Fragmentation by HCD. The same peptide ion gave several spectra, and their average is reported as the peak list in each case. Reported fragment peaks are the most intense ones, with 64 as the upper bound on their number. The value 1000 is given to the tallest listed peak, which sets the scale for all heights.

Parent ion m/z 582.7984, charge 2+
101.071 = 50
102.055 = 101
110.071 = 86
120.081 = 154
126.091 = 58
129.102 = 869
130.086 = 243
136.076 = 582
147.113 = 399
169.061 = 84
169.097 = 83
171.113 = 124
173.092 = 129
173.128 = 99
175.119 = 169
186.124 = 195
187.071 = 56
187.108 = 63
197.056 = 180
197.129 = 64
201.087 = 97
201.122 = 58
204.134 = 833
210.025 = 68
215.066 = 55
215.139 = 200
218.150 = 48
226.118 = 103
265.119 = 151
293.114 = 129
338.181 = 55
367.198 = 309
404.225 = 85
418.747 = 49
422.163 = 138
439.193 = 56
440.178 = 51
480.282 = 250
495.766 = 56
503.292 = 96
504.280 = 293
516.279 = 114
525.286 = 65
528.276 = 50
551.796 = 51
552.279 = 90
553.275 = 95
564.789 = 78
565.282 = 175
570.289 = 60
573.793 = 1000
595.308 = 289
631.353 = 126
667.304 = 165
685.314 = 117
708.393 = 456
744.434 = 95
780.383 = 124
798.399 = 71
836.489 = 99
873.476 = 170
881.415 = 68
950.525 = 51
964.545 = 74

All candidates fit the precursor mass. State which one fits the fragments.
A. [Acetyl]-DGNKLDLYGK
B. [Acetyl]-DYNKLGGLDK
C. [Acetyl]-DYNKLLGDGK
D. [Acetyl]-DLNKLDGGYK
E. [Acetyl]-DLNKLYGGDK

A, that is, [Acetyl]-DGNKLDLYGK. How many b and y ions does each candidate match? 14 for A, 2 for B, 3 for C, 4 for D and 2 for E.

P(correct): 99%
Ion assignments: 147.113 y(1), 204.134 y(2), 367.198 y(3), 480.282 y(4), 595.308 y(5), 708.393 y(6), 836.489 y(7), 418.747 y(7)++, 950.525 y(8), 504.280 y(9)++, 215.066 b(2), 570.289 b(5), 685.314 b(6), 798.399 b(7), 129.102 y(1)-H2O, 130.086 y(1)-NH3, 186.124 y(2)-H2O, 187.108 y(2)-NH3, 495.766 y(9)-NH3++, 197.056 b(2)-H2O, 439.193 b(4)-H2O, 440.178 b(4)-NH3, 552.279 b(5)-H2O, 667.304 b(6)-H2O, 780.383 b(7)-H2O, 187.071 a(2), 573.793 parent-H2O++, 136.076 immonium Y